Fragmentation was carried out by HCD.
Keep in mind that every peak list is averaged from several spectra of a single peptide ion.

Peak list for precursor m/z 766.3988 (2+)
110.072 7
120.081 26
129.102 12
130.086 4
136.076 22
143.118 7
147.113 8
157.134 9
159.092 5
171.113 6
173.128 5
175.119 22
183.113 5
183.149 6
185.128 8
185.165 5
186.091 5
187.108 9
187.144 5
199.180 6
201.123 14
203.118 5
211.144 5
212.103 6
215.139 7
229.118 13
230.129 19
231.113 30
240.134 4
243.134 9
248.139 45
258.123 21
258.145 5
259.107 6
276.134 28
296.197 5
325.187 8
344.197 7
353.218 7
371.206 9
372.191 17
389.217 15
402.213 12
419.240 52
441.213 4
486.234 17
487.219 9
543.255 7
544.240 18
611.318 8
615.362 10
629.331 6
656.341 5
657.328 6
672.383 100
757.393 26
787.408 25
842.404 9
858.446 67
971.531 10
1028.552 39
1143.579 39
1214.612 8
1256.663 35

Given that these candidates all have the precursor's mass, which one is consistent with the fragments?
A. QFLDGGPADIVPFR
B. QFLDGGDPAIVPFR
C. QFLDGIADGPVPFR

It is C, QFLDGIADGPVPFR. Compare the matched b and y ions: 8 for A, 8 for B and 12 for C.

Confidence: 0.99
Annotated peaks: imm(F) at 120.08; int. GI-28 at 143.12; int. IA-28 at 157.13; int. GI at 171.11; y1 at 175.12; int. IA at 185.13; int. LD-28 at 201.12; int. LD at 229.12; a2 at 248.14; b2-18 at 258.12; b2-17 at 259.11; b2 at 276.13; int. VPF at 344.20; b3-18 at 371.21; b3-17 at 372.19; b3 at 389.22; y3-17 at 402.21; y3 at 419.24; b4-18 at 486.23; b4-17 at 487.22; b5-18 at 543.26; b5-17 at 544.24; y5 at 615.36; b6-18 at 656.34; b6-17 at 657.33; y6 at 672.38; parent-18^2 at 757.39; y7 at 787.41; b8-18 at 842.40; y8 at 858.45; y9 at 971.53; y10 at 1028.55; y11 at 1143.58; y12 at 1256.66